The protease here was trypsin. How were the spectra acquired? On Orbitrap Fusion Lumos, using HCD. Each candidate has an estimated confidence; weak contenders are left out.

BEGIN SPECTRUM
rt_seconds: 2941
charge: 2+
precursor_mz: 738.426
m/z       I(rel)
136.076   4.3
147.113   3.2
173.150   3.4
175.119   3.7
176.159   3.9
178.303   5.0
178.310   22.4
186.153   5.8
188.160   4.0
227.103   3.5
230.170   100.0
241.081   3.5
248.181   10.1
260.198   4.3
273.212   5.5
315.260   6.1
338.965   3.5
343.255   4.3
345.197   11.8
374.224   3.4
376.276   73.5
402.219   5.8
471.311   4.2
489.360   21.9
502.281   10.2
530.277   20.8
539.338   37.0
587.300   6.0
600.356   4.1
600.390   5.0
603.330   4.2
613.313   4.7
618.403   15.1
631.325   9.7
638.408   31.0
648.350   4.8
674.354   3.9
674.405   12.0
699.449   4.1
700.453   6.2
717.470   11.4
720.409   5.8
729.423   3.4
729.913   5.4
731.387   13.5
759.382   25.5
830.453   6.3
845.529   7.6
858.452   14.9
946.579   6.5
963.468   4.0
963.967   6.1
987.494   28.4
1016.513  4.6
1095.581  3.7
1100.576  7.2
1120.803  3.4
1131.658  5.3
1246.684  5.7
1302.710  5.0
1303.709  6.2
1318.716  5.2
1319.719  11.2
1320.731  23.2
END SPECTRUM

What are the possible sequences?
[+229.1629]-DGQTQVEIK[+229.1629]
Est. probability: 99%

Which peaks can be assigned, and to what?
230.170	intact tag
345.197	b_1
374.224	a_2
376.276	y_1
402.219	b_2
489.360	y_2
502.281	a_3
530.277	b_3
600.390	y_3-H2O
603.330	a_4
613.313	b_4-H2O
618.403	y_3
631.325	b_4
717.470	y_4
729.423	precursor-H2O++
729.913	precursor-NH3++
731.387	a_5
759.382	b_5
830.453	a_6
845.529	y_5
858.452	b_6
946.579	y_6
987.494	b_7
1100.576	b_8
1131.658	y_8

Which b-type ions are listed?
b1, b2, b3, b4, b5, b6, b7 and b8.

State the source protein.
Stress-70 protein, mitochondrial (Hspa9, P38647), residues 477 to 485.

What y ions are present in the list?
y1, y2, y3, y4, y5, y6 and y8.